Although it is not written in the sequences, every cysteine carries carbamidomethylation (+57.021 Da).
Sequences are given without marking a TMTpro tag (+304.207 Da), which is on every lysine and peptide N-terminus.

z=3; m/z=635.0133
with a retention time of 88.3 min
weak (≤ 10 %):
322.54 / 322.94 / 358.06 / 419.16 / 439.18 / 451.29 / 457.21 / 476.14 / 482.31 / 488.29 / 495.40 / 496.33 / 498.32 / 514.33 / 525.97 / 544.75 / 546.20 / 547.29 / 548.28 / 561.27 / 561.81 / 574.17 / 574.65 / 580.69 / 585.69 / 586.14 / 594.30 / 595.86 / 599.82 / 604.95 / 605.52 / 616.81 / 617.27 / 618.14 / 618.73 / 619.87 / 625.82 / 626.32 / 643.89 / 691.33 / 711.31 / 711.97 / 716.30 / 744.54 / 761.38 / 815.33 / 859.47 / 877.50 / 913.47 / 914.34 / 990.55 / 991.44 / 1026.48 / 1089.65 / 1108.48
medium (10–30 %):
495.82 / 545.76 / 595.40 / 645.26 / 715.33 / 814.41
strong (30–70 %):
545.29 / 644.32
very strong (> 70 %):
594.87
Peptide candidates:
1) LDGTWLVVAPAGEDR - 0.99
Modifications: only the fixed ones
Chemical formula: C79[13C]7H136N20[15N]2O26
Theoretical neutral mass: 1902.0172 Da
Precursor mass error: +0.5 ppm
Matched intensity: 67%
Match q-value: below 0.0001
From protein: Malonyl CoA-acyl carrier protein transacylase (KY5_7337, A0A291QLM9)
Position in protein: 998-1012
Taxon: Streptomyces formicae
Measured neutral mass: 1902.018 Da
Order taken from the database: L1-W5, P10-A11, G12-R15
Fragment matches: y4 (476.14) | y6 (644.32) | y7 (715.33) | y8 (814.41) | y9 (913.47) | b5 (877.50) | b6 (990.55) | b6(2+) (495.82) | b7 (1089.65) | b7(2+) (545.29) | b8(2+) (594.87) | y6-H2O (626.32) | y6+i (645.26) | y7+i (716.30) | y8+i (815.33) | y9+i (914.34) | b6+i (991.44)

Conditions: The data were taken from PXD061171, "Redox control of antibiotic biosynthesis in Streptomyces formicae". The sample originates from Streptomyces formicae. Experimental condition: material: whole-cell biomass; medium: SFM agar; time: 5 days growth. Enzymatic digestion was performed using trypsin. Setup: Orbitrap Eclipse, CID. Expect fragment mass errors of up to 0.5 m/z.